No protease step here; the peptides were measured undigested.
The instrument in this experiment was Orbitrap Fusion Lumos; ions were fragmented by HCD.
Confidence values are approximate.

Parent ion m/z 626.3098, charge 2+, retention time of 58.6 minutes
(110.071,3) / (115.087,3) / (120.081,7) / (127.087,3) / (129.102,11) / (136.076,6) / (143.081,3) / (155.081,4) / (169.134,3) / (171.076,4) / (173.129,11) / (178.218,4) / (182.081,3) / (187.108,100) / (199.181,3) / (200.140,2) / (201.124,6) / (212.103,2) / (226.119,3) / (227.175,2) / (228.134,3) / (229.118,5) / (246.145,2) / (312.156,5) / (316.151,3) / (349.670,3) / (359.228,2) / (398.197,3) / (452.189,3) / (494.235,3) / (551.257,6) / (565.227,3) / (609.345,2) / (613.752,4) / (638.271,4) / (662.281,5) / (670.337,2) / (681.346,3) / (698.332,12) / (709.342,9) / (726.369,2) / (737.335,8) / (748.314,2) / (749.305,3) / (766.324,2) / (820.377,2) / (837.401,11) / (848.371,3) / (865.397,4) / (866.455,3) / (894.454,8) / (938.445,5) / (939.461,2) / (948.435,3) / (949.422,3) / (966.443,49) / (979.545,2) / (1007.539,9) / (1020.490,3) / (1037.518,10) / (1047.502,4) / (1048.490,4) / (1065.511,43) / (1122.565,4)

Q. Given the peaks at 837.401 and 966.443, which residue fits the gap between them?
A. Gap of 129.042 observed, consistent with residue mass 129.043 for glutamate (E).

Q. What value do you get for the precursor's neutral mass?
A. Neutral mass: 1250.605 Da; formula: (m/z − 1.00728) × 2.

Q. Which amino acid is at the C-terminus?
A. Alanine, A.

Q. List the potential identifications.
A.
- SLQWGHQEVPA | 0.98

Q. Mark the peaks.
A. 187.108 (y2) | 201.124 (b2) | 709.342 (b6) | 837.401 (b7) | 966.443 (b8) | 1065.511 (b9) | 312.156 (b3-NH3) | 820.377 (b7-NH3) | 948.435 (b8-H2O) | 949.422 (b8-NH3) | 1047.502 (b9-H2O) | 1048.490 (b9-NH3) | 173.129 (a2) | 681.346 (a6) | 938.445 (a8) | 1037.518 (a9) | 229.118 (internal EV) | 452.189 (internal GHQE) | 494.235 (internal HQEV) | 110.071 (Imm-H)

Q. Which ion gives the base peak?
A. That peak, m/z 187.108, is y2: the last 2 residues (PA), charge 1+.

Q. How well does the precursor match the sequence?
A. Expected m/z 626.3095; deviation +0.5 ppm.

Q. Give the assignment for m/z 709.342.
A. m/z 709.342 is due to b6, that is, the first 6 residues (SLQWGH), charge 1+.